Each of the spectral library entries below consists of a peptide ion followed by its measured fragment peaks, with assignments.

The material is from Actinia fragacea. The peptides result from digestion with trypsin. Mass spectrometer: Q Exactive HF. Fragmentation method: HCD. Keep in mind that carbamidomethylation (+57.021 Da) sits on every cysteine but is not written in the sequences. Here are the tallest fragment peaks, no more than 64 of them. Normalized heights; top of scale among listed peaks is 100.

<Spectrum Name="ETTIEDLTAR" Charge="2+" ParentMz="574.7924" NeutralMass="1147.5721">
<masses>101.071 102.055 110.071 115.086 120.080 129.102 130.086 133.043 136.075 140.070 141.102 147.112 158.081 159.091 169.133 173.128 175.118 183.148 185.091 185.127 187.143 195.076 197.128 199.179 200.138 201.122 203.102 209.139 211.143 212.102 213.086 215.138 216.097 228.133 229.118 231.097 237.134 243.133 246.155 260.196 268.128 278.113 291.132 296.123 303.775 314.134 331.175 347.202 363.202 373.207 381.211 399.221 460.286 596.263 686.341 695.329 704.353 720.327 817.438 908.468 918.486 921.443 923.364 1048.435</masses>
<heights>8 19 40 6 25 54 10 7 27 13 6 16 6 6 6 10 29 15 21 6 21 12 9 14 18 6 16 18 8 6 23 15 6 9 6 15 16 11 6 6 7 8 7 10 6 19 6 15 7 22 7 6 26 10 12 8 100 6 28 8 36 6 19 15</heights>
<ann>"" "a1" "" "" "" "" "" "" "" "" "" "" "" "" "" "" "y1" "" "" "" "" "" "" "" "" "" "a2" "" "" "" "b2-H2O" "" "" "" "" "b2" "" "" "y2" "" "" "" "" "" "" "b3-H2O" "" "y3" "" "" "" "" "y4" "" "y6-H2O" "" "y6" "" "y7" "" "y8" "" "" ""</ann>
</Spectrum>
Confidence: 99%

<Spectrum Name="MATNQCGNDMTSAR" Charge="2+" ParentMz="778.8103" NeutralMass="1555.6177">
<masses>104.052 116.070 126.054 129.102 133.042 138.054 156.112 158.091 168.065 175.089 175.118 186.075 194.582 194.594 194.833 203.084 204.086 216.097 229.117 246.154 271.176 276.064 288.202 288.221 303.782 304.131 333.186 344.155 358.159 363.180 375.132 386.202 403.227 418.172 422.237 434.234 486.272 490.159 491.160 492.158 502.296 503.299 529.202 561.224 565.274 576.249 592.293 604.242 609.732 680.300 681.332 687.346 736.331 760.341 761.328 794.343 851.363 884.413 1011.394 1122.424 1139.447 1236.459 1253.497 1354.542</masses>
<heights>1 1 1 1 1 2 1 2 2 1 19 1 5 2 1 3 5 1 1 1 2 5 100 2 1 2 3 2 1 5 3 3 1 1 1 2 1 5 8 2 14 24 1 2 3 2 2 2 1 2 1 2 1 6 21 2 9 9 11 2 4 1 3 2</heights>
<ann>"imm M" "" "" "" "imm C(cam)" "" "" "y1-NH3" "" "a2" "y1" "" "" "" "" "b2" "" "" "" "y2" "" "" "" "" "" "b3" "y3" "TNQ internal" "" "" "" "" "" "b4" "" "y4" "" "" "" "" "" "" "b5-NH3" "y10-H2O^2+" "y5" "" "" "" "" "y6" "" "" "" "" "" "y7" "y8" "" "y9" "y10-NH3" "y10" "y11-NH3" "y11" "y12"</ann>
</Spectrum>
Confidence: 99%

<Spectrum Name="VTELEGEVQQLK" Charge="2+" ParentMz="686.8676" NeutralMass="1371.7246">
<masses>101.071 102.055 110.071 120.081 128.107 129.102 130.086 136.075 147.112 173.128 175.118 183.112 185.092 187.107 197.128 201.123 203.102 210.540 213.086 215.138 219.149 225.123 228.134 229.154 231.097 243.133 247.144 260.196 278.112 279.134 286.139 312.154 326.169 330.165 343.197 344.181 357.176 371.228 375.234 388.255 458.223 499.286 516.313 573.309 615.379 631.318 672.378 690.377 744.422 801.442 831.877 853.440 886.508 902.471 910.459 912.476 924.927 930.484 960.441 981.498 1013.428 1043.571 1095.542 1172.612</masses>
<heights>20 28 17 17 13 23 10 57 21 42 25 49 13 12 23 57 18 15 42 61 15 15 19 55 71 27 15 13 24 16 12 78 22 27 18 25 23 16 11 20 14 13 29 17 30 13 11 23 12 100 11 14 15 10 38 17 11 82 13 15 11 58 18 46</heights>
<ann>"imm Q" "imm E" "" "" "" "y1-H2O" "y1-NH3" "" "y1" "a2" "" "b2-H2O" "" "" "" "b2" "TE-CO internal" "" "TE-H2O internal" "EL-CO internal" "" "EL-H2O internal" "VQ internal" "" "TE internal" "EL internal" "" "y2" "" "" "GEV internal" "b3-H2O" "TEL-H2O internal" "b3" "" "TEL internal" "EVQ internal" "y3-NH3" "" "y3" "" "y4-NH3" "y4" "" "y5" "" "" "" "y6" "y7" "" "" "" "" "" "y8-H2O" "" "y8" "" "" "" "y9" "" "y10"</ann>
</Spectrum>
Confidence: 99%